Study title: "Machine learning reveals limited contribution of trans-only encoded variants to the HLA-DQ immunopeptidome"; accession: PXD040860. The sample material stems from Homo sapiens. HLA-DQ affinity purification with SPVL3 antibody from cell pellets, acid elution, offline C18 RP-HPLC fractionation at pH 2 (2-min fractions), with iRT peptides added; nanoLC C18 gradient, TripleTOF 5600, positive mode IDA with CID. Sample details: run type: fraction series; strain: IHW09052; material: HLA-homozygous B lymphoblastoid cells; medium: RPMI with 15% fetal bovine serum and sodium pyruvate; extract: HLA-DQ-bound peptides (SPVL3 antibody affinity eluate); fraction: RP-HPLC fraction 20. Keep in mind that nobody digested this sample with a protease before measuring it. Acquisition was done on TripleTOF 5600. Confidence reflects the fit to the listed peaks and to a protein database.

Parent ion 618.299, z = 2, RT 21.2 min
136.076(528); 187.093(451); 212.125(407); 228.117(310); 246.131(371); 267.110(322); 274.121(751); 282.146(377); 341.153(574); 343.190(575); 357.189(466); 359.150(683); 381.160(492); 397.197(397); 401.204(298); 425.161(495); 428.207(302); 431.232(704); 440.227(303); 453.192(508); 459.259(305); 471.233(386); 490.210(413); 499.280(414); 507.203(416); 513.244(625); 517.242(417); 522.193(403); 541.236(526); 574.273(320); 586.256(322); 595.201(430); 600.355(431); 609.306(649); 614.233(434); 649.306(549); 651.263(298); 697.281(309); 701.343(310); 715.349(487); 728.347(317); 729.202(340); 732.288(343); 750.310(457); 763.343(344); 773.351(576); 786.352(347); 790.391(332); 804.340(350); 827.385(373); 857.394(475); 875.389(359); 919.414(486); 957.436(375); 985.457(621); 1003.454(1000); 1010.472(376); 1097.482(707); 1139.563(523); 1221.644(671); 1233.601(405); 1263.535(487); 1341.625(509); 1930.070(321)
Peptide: SWTAADTAAQIT
Reliability: very strong, 99%
Elemental formula: C53H82N14O20
Calculated mass: 1234.5830 Da
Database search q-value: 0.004
Precursor neutral mass: 1234.583 Da
Order not shown by the fragments: S1-W2, T3-A4, D6-A8, I11-T12
Peak labels:
1003.454  b10
274.121  b2
985.457  b10-H2O
857.394  b9-H2O
517.242  b5
875.389  b9
804.340  b8
786.352  b8-H2O
790.391  y8
701.343  y7-H2O